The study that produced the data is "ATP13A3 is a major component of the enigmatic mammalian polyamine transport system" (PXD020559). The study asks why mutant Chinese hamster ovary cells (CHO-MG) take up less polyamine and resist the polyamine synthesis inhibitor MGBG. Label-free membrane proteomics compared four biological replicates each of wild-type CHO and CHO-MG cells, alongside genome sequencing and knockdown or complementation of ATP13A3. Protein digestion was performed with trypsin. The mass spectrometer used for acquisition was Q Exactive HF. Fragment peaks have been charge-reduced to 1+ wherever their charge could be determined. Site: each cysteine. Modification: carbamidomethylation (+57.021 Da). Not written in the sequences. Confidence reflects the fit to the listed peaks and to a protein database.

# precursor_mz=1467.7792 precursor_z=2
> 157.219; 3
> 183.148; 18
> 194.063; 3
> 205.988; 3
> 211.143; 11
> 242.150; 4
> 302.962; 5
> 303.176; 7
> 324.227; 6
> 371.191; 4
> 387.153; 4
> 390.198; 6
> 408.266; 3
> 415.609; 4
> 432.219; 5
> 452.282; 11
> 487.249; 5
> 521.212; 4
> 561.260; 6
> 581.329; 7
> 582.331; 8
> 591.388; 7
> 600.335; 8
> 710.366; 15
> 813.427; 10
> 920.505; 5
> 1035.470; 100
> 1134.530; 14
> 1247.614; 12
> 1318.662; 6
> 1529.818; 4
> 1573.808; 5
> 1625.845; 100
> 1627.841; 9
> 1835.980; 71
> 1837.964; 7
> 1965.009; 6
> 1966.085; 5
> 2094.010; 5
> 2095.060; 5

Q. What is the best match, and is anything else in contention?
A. EFLPILQEEPLPPLALVPFTEEEQR [high, 99%]

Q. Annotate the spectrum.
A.
ion	m/z
y2	303.18
y3	432.22
y4	561.26
y8	1035.47
y9	1134.53
y10	1247.61
y11	1318.66
y14	1625.85
y14²⁺	813.43
y16	1835.98
y17	1965.01
b3	390.20
b4	487.25
b5	600.34
b5-H2O	582.33
int(LP-CO)	183.15
int(LP)	211.14
int(LQ)	242.15
int(LPI)	324.23
int(LQE)	371.19
int(PILQ)	452.28
int(PILQE)	581.33
int(PPLALV)	591.39
int(PILQEE)	710.37

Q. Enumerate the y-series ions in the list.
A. y2, y3, y4, y8, y9, y10, y11, y14, y16 and y17.

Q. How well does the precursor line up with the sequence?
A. The calculated value is m/z 1467.7786, and the resulting error is +0.4 ppm.

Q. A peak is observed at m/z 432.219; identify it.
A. The signal at m/z 432.219 corresponds to y3, namely the last 3 residues (EQR), charge 1+.

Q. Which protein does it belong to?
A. GRB10-interacting GYF protein 2 isoform X1 (Gigyf2, G3I9L4), residues 66 to 90 (shared; other genes: 2).